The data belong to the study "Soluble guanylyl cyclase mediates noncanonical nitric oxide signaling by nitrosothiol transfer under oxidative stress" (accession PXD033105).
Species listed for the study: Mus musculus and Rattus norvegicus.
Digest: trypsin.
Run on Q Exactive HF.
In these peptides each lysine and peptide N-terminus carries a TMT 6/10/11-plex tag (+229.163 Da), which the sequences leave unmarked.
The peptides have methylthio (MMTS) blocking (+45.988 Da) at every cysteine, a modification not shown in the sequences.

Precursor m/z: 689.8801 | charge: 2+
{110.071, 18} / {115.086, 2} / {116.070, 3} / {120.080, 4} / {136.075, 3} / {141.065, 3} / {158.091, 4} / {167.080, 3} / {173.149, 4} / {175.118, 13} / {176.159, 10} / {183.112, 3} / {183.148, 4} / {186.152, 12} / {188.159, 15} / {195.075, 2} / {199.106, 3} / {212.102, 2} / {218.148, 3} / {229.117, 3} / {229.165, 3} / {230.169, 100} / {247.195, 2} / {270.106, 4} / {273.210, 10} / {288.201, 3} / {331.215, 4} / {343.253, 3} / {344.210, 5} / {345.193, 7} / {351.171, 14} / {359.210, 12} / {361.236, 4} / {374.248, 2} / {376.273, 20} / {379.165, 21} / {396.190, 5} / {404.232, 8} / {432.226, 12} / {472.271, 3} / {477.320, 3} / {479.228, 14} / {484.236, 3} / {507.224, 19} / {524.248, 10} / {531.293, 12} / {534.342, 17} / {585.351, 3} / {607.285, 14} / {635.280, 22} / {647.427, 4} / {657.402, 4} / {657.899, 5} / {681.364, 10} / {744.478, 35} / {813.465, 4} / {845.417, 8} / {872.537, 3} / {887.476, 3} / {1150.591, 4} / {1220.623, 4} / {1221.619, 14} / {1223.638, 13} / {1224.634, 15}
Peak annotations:
whole tag 230.17
a1 351.17
y1 376.27
b1 379.17
y2 477.32
a2 479.23
b2 507.22
y3 534.34
a3 607.29
b3 635.28
y4 647.43
p-NH3^2 681.36
y5 744.48
b5 845.42
y6 872.54
Peptide: CQQPIGTK, 99%
Modified residues: only the fixed ones | Error: -4.2 ppm | Share of listed intensity explained: 51% | Residues the ladder does not order: none